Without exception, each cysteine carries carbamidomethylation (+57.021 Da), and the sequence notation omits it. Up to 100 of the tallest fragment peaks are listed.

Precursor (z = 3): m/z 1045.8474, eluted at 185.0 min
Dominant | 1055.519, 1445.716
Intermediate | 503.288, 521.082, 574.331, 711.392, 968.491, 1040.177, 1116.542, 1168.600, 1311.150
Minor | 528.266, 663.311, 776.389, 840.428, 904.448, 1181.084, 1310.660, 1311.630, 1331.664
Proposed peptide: GSDAGKFLQGQLTCNINYLSQEHASLGAR [90%]
PTMs: only the fixed ones
Elemental formula: C133H211N41O45S
Monoisotopic mass: 3134.5203 Da
Error: +0.0 ppm
Matched intensity: 81%
Bond coverage: 13 of 28
Order not fixed by the main ion series: G1-K6, G10-I16, S25-R29
Fragment assignments: y5 (503.288), y10++ (528.266), y6 (574.331), b7 (663.311), y7 (711.392), b8 (776.389), y8 (840.428), b9 (904.448), y9 (968.491), prec-NH3+++ (1040.177), y10 (1055.519), y20++ (1116.542), y11 (1168.600), y23++ (1310.660), y12 (1331.664), y13 (1445.716)

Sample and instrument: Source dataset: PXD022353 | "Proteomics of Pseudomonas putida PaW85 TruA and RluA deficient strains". The sample derives from Pseudomonas putida KT2440. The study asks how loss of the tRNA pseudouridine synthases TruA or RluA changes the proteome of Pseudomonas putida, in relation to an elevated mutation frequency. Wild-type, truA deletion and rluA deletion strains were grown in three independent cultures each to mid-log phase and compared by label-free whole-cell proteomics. Sample conditions: strain: PaW85 (KT2440 isogenic); material: whole cells; genotype: rluA deletion; medium: M9 glucose + casamino acids; time: mid-log phase. Enzyme: trypsin. Tandem mass spectra were obtained on LTQ Orbitrap XL.